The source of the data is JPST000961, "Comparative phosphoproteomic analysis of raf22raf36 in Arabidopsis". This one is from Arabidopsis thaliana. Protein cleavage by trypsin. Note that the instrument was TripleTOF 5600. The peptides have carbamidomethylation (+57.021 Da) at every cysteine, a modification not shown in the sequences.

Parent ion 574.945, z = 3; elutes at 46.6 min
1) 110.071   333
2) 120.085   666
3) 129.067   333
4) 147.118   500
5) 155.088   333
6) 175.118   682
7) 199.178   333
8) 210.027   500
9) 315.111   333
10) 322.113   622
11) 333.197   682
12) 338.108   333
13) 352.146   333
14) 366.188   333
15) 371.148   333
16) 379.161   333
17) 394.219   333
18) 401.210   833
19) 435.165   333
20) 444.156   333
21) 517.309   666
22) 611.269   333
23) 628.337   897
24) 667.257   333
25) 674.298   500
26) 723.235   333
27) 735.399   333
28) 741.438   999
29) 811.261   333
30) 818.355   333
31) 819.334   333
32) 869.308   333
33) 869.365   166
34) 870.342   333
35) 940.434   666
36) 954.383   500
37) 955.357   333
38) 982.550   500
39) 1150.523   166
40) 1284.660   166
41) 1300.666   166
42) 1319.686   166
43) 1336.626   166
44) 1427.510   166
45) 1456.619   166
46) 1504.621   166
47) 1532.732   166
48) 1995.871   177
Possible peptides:
1. SDHSPGCQILNLPER [90%]
Molecular formula: C71H115N23O25S
Calculated mass: 1721.8155 Da
Bond coverage: 6 of 14
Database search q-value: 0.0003
Labelled peaks: {"y6": 741.438, "y5": 628.337, "y3": 401.210, "y1": 175.118, "b3-H2O": 322.113, "y8": 982.550, "immonium H": 110.071, "internal PGC": 315.111, "b7^2": 371.148, "b8^2": 435.165, "b7-H2O": 723.235, "b8": 869.308}